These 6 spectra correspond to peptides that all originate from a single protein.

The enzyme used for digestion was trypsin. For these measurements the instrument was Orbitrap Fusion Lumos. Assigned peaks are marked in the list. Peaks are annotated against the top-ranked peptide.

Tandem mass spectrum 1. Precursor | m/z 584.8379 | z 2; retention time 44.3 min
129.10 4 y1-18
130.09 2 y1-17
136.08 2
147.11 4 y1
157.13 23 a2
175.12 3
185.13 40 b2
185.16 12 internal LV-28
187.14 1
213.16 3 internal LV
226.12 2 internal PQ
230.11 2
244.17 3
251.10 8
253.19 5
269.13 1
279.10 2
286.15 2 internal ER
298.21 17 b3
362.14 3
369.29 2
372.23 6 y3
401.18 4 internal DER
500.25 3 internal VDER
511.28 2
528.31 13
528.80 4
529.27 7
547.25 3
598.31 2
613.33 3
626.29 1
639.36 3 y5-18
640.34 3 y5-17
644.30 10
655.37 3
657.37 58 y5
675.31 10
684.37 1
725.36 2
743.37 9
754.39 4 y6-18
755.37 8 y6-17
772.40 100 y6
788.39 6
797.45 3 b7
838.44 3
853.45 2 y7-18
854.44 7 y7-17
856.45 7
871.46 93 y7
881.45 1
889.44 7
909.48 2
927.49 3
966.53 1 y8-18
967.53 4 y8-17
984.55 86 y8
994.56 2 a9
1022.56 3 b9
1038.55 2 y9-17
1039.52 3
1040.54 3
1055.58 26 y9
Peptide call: LALVDERPQK - 99%

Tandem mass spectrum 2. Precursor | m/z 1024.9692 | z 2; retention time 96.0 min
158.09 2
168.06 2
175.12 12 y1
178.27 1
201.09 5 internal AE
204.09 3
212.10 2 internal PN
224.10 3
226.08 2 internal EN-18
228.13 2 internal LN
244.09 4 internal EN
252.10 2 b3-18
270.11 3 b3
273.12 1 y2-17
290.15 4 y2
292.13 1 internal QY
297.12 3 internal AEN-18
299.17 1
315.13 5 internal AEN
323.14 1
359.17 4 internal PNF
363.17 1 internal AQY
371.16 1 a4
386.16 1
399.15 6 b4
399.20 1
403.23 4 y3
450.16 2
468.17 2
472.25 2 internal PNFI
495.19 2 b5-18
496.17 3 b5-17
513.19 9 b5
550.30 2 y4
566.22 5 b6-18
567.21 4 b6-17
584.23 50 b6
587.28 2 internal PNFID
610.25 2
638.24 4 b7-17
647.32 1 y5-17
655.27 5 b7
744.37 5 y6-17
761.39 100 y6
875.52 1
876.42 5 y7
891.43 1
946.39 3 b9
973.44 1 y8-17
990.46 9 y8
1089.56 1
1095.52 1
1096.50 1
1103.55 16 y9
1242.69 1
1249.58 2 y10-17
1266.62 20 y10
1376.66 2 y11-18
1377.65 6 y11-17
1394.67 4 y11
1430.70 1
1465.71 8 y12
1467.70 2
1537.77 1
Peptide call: [Gln->pyro-Glu]-QSAENAAQYLNDPNFIDR - 99%

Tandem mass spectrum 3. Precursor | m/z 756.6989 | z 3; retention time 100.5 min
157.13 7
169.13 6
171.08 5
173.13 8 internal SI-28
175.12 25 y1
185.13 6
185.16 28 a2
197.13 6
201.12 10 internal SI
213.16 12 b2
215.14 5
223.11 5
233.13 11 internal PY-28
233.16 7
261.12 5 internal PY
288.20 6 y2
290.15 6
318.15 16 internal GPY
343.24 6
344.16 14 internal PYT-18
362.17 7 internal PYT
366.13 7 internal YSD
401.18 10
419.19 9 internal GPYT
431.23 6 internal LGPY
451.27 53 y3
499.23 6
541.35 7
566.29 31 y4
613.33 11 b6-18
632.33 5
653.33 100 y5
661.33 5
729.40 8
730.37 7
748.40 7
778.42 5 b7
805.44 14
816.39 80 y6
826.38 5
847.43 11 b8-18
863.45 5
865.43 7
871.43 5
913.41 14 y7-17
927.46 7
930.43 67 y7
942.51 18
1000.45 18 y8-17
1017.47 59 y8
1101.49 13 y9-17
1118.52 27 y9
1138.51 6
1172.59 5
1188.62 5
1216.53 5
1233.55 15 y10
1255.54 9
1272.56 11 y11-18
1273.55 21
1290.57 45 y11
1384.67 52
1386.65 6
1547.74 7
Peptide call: VLGPYTFSIGDTSNYSDYIR - 99%
Probably mixed in: ALELADILFFQQSYPDETHGLSHVHR, charge 4, m/z 756.63; its peaks: b2 185.13, y7 805.44, y10 1172.59, y12 1384.67, y13 1547.74

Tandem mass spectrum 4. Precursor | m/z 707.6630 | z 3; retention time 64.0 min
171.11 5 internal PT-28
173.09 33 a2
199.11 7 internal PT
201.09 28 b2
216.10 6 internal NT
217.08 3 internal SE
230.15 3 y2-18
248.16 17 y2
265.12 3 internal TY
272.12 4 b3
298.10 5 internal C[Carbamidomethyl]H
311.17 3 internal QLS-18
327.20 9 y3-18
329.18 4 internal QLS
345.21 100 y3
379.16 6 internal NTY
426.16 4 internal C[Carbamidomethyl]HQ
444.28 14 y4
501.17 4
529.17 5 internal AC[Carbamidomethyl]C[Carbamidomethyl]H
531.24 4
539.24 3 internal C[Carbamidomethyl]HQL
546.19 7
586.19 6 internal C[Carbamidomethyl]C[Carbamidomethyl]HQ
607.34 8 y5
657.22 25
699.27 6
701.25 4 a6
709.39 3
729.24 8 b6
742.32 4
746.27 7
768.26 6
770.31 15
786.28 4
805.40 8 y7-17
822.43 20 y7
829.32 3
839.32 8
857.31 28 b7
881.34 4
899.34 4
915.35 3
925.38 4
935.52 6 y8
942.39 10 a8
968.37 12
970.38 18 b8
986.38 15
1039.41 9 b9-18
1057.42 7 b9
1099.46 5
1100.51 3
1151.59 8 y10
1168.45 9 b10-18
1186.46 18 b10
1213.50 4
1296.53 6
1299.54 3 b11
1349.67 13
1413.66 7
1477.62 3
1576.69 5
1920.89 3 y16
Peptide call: AEAC[Carbamidomethyl]C[Carbamidomethyl]HQLSELNTYVPTK - 99%

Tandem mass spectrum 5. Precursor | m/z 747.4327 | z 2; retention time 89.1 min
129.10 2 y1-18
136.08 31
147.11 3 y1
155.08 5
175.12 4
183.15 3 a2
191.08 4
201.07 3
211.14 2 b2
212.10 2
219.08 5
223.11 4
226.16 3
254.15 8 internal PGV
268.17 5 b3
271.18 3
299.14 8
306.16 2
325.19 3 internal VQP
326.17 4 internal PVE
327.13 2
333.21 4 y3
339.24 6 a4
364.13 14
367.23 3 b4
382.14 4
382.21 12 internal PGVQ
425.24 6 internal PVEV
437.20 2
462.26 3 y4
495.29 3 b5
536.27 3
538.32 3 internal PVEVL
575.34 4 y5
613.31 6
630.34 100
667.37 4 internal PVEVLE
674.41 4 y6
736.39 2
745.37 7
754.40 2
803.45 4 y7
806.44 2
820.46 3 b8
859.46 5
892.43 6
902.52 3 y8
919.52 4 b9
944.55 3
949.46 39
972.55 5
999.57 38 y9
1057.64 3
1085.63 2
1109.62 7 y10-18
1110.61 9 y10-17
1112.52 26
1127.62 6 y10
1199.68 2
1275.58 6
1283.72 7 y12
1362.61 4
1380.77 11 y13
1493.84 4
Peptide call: LPGVQPVEVLESVK - 99%
Probably mixed in: MSYYGFDPNLMR, charge 2, m/z 747.33; its peaks: y1 175.12, b2 219.08, y2 306.16, b3 382.14, y5 630.34, y6 745.37, y7 892.43, y8 949.46, y9 1112.52, y10 1275.58, y11 1362.61

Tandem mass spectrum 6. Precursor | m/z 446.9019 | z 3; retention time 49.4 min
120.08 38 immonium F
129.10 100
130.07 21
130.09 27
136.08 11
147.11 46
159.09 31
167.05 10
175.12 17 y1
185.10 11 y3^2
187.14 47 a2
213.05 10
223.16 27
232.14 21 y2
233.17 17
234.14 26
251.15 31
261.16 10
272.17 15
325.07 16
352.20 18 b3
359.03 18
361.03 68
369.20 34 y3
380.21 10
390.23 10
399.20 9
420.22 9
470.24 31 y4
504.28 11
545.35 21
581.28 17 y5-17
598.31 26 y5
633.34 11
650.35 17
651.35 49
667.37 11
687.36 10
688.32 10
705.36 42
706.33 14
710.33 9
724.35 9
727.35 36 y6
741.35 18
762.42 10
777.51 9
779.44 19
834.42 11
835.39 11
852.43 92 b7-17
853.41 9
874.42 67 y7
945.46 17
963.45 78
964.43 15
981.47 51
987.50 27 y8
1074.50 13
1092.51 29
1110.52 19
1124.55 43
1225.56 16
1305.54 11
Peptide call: TLHLFEQTHGR - 99%

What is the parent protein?
E1 ubiquitin-activating enzyme (g.42566, A0A1B6EJ56, Cuerna arida).

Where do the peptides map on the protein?
AEACCHQLSELNTYVPTK (127-144), VLGPYTFSIGDTSNYSDYIR (268-287), TLHLFEQTHGR (334-344), QSAENAAQYLNDPNFIDR (652-669), LPGVQPVEVLESVK (673-686), LALVDERPQK (687-696).

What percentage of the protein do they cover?
Out of 1051 residues, 91; that is 9%.